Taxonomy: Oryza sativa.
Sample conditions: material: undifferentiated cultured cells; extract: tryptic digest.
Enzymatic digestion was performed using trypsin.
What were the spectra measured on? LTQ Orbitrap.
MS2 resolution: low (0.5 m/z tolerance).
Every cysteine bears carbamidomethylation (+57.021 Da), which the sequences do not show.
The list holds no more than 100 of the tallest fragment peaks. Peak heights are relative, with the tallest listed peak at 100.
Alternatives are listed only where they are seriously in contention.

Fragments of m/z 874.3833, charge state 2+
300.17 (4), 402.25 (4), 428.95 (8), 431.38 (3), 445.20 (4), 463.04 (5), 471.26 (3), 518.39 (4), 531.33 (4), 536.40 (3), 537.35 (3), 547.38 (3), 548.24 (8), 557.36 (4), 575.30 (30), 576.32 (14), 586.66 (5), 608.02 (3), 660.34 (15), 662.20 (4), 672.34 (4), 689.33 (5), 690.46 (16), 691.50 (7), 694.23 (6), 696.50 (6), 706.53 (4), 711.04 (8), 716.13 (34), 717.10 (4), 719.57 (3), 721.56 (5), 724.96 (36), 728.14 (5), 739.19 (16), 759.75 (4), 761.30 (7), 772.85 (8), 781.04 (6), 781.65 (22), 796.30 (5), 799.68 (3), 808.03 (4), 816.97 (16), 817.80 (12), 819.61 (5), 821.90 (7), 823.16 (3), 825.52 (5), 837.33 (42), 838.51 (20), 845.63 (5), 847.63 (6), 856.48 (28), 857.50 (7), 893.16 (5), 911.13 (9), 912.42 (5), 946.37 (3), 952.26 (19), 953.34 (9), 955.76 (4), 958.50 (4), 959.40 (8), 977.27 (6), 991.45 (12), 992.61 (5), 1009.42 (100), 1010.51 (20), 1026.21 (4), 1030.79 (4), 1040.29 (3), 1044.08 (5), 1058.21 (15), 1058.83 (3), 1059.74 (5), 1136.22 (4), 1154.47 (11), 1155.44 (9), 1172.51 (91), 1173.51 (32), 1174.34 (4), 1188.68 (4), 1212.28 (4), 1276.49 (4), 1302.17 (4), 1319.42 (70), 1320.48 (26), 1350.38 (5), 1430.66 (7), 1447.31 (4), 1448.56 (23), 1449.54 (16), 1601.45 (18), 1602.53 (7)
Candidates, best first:
1. DAIEFYGDFDGSFHK | very strong, 99%
Calculated monoisotopic mass: 1746.7526 Da
Precursor mass error: -0.3 ppm
Matched intensity: 65%
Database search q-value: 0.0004
Peaks accounted for: y9 = 1009.42, y10 = 1172.51, y11 = 1319.42, y7 = 837.33, y12^2 = 724.96, y5 = 575.30, y11 iso1 = 1320.48, y12 = 1448.56, y13^2 = 781.65, y9 iso1 = 1010.51, y7 iso1 = 838.51, y8 = 952.26, b14 = 1601.45, y14^2 = 816.97, y12 iso1 = 1449.54, b6 = 739.19, y6 = 690.46, b9 = 1058.21, y11^2 = 660.34, y9-H2O = 991.45, y10-H2O = 1154.47, y8 iso1 = 953.34, b8 = 911.13, a5 = 548.24, y12-H2O = 1430.66, b14 iso1 = 1602.53, y6 iso1 = 691.50, b7 = 796.30, y9-H2O iso1 = 992.61, y6-H2O = 672.34, b3 = 300.17, y4 = 518.39, b9-H2O = 1040.29, y3 = 431.38